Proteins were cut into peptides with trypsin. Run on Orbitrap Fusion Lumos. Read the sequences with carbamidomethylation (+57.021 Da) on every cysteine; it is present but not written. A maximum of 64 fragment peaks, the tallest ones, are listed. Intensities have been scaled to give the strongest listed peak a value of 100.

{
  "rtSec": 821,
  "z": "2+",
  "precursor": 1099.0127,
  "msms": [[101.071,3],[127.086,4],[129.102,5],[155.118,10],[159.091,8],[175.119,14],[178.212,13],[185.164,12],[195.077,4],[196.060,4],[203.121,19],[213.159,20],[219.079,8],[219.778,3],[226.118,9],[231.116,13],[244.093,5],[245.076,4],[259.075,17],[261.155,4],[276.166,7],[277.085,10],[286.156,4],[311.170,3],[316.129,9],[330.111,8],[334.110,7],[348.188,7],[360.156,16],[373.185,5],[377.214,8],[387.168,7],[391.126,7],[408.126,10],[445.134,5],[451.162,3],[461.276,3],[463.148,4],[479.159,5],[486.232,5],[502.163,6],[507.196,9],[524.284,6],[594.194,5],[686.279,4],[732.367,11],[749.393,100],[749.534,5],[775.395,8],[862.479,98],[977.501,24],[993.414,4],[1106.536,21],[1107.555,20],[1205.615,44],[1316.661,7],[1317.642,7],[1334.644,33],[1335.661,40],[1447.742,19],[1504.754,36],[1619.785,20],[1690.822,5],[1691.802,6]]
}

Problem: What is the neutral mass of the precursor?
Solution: Subtract 1.00728 from the m/z and multiply the result by 2: 2196.011 Da.

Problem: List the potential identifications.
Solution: {"VMEM[+15.9949]ADGIEVEDLPQFTTR": 0.99}

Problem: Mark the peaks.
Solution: 175.12 [y1+] | 276.17 [y2+] | 377.21 [y3+] | 524.28 [y4+] | 749.39 [y6+] | 862.48 [y7+] | 977.50 [y8+] | 1106.54 [y9+] | 1205.62 [y10+] | 1334.64 [y11+] | 1447.74 [y12+] | 1504.75 [y13+] | 1619.79 [y14+] | 1690.82 [y15+] | 231.12 [b2+] | 360.16 [b3+] | 507.20 [b4+] | 732.37 [y6-NH3+] | 1316.66 [y11-H2O+] | 1317.64 [y11-NH3+] | 686.28 [b7-CH4SO+] | 203.12 [a2+] | 219.08 [internal M[+15.9949]A] | 226.12 [internal PQ] | 244.09 [internal ADG] | 245.08 [internal ED] | 259.08 [internal EM[+15.9949]-H2O] | 277.09 [internal EM[+15.9949]] | 373.19 [internal PQF] | 391.13 [internal M[+15.9949]ADG] | 408.13 [internal MEM[+15.9949]] | 463.15 [internal EM[+15.9949]AD] | 479.16 [internal MEM[+15.9949]A] | 101.07 [imm(Q)]

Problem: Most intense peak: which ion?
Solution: m/z 749.393 is labelled y6+, which refers to the last 6 residues (PQFTTR), charge 1+.

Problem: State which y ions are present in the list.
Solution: y1, y2, y3, y4, y6, y7, y8, y9, y10, y11, y12, y13, y14 and y15.